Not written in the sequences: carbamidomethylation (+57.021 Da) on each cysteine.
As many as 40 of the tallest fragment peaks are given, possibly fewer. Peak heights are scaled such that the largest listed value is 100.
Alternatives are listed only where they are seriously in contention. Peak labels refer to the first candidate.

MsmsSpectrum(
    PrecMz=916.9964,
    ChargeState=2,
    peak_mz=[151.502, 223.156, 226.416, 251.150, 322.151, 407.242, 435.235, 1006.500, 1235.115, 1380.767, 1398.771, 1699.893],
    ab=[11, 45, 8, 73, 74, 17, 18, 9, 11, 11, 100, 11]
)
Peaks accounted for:
- 223.156: internal HI-CO
- 251.150: internal HI
- 322.151: b3
- 407.242: a4
- 435.235: b4
- 1380.767: y13-H2O
- 1398.771: y13
Putative peptide: SPHIPSTSINTIHSTLK
ID confidence: tentative, 60%
Alternatives: other [tentative, 40%]

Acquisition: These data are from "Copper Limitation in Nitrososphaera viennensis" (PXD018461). The sample was obtained from Nitrososphaera viennensis EN76. Conditions of this sample: strain: EN76; material: cells; treatment: copper limitation (TETA chelator); time: 13 days; extract: TRIzol protein extract. Digested with trypsin. Instrument of acquisition: Q Exactive Plus. Note that fragments of known charge are reported as if singly charged.